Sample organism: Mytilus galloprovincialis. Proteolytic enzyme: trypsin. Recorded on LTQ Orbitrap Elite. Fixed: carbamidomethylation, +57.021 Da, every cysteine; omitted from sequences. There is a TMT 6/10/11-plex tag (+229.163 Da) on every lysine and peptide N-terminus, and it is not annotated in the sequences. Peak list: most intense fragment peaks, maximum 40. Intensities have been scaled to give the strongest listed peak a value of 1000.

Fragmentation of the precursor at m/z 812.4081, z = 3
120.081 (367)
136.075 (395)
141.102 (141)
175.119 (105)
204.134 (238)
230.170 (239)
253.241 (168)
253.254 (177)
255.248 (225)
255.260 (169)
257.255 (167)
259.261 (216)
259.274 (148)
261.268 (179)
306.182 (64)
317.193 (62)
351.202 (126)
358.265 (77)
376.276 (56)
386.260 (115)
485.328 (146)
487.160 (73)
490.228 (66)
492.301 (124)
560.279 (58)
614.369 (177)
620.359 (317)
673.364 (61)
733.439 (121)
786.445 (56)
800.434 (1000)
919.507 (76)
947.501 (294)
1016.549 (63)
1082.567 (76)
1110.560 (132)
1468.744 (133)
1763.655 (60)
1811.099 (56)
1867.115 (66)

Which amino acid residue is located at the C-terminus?
It is arginine (R).

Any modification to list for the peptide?
No modifications to list.

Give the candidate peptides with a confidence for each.
YVQLPADECDTQLLQDAAR
Match probability: 99%

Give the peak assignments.
136.075: immonium Y
175.119: y1
230.170: cleaved tag
317.193: y3
492.301: b2
560.279: y5
620.359: b3
673.364: y6
733.439: b4
786.445: y7
1016.549: b7

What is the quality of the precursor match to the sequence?
Compared with the calculated m/z (812.4073), the error amounts to +1.0 ppm.

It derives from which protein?
U6 snRNA-associated Sm-like protein LSm2 (MGAL_10B001375, A0A8B6G5B6), residues 68 to 86.

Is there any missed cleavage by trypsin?
Missed cleavages: none.

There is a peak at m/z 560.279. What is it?
m/z 560.279 corresponds to y5, i.e. the last 5 residues (QDAAR), charge 1+.